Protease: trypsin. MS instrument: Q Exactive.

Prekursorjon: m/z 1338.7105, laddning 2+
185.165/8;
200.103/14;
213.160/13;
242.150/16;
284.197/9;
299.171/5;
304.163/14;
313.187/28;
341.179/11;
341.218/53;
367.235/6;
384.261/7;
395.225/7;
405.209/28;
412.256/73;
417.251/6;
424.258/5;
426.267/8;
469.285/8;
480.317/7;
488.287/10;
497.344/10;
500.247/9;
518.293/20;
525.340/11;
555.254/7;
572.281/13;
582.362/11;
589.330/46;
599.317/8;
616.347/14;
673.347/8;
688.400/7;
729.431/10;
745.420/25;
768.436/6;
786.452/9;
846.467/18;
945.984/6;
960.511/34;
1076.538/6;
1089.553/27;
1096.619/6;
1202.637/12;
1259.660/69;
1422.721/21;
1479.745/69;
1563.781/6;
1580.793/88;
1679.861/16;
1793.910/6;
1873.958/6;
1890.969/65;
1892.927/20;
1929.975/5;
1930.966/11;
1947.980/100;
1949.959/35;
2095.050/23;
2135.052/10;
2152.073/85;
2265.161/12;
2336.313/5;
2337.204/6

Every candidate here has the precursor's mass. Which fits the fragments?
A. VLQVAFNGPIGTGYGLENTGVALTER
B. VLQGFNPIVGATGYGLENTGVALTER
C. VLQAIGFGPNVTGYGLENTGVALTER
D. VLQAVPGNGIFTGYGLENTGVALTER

Option C: VLQAIGFGPNVTGYGLENTGVALTER.

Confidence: highly likely
Annotated peaks: 304.163 -> y2; 405.209 -> y3; 518.293 -> y4; 589.330 -> y5; 688.400 -> y6; 745.420 -> y7; 846.467 -> y8; 960.511 -> y9; 1089.553 -> y10; 1202.637 -> y11; 1259.660 -> y12; 1422.721 -> y13; 1479.745 -> y14; 1580.793 -> y15; 1679.861 -> y16; 1793.910 -> y17; 1890.969 -> y18; 945.984 -> y18 2+; 1947.980 -> y19; 2095.050 -> y20; 2152.073 -> y21; 1076.538 -> y21 2+; 2265.161 -> y22; 213.160 -> b2; 341.218 -> b3; 412.256 -> b4; 525.340 -> b5; 582.362 -> b6; 729.431 -> b7; 786.452 -> b8; 1096.619 -> b11; 1929.975 -> y19-H2O; 1930.966 -> y19-NH3; 2135.052 -> y21-NH3; 395.225 -> b4-NH3; 768.436 -> b8-H2O; 185.165 -> a2; 384.261 -> a4; 497.344 -> a5; 200.103 -> int(QA); 242.150 -> int(LQ); 284.197 -> int(VAL); 313.187 -> int(LQA)